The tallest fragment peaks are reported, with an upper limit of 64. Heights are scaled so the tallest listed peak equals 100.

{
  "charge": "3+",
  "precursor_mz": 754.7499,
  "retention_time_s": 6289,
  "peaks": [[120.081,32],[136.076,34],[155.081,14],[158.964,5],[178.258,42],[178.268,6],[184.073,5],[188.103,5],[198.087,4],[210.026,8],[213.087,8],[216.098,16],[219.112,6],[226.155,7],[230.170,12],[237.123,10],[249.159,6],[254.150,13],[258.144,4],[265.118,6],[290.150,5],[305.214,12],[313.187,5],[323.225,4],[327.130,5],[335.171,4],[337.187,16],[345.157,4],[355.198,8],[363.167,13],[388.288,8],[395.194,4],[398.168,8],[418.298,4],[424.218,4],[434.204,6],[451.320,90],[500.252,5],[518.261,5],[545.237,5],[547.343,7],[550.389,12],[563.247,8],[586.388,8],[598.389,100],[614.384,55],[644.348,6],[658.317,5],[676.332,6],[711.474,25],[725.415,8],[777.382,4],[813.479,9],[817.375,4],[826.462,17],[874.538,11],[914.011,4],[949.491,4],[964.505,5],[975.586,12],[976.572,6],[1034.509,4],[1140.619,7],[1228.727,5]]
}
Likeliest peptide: NTFAEITGLSPGVTYLFK[TMTpro] (0.99)
Mods: a TMTpro tag on K18 | Monoisotopic mass: 2261.2268 Da | Error: +0.5 ppm | Matched intensity: 60% | Cleavages seen: 12 of 17 | Source protein: Fibronectin (Fn1, P11276) | Observed mass: 2261.228 Da
What each peak is: y2 = 598.389 | y1 = 451.320 | immonium Y = 136.076 | immonium F = 120.081 | y3 = 711.474 | b2 = 216.098 | internal PG = 155.081 | internal PGV = 254.150 | b3 = 363.167 | y5 = 975.586 | whole tag = 305.214 | y4 = 874.538 | internal TY-CO = 237.123 | b5 = 563.247 | internal GLSP = 355.198 | b4 = 434.204 | b6 = 676.332 | internal TY = 265.118 | internal FA = 219.112 | a2 = 188.103 | b5-H2O = 545.237 | y8 = 1228.727 | internal PGVTY = 518.261 | b6-H2O = 658.317 | b2-H2O = 198.087 | b8-NH3 = 817.375 | b3-H2O = 345.157 | a3 = 335.171 | internal GLS = 258.144 | b10 = 1034.509 | b7 = 777.382

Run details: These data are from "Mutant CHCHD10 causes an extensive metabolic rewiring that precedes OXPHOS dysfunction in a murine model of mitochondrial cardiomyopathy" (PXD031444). Sample species: Mus musculus. The peptides come from proteins digested with trypsin. Acquired on Orbitrap Fusion Lumos with HCD.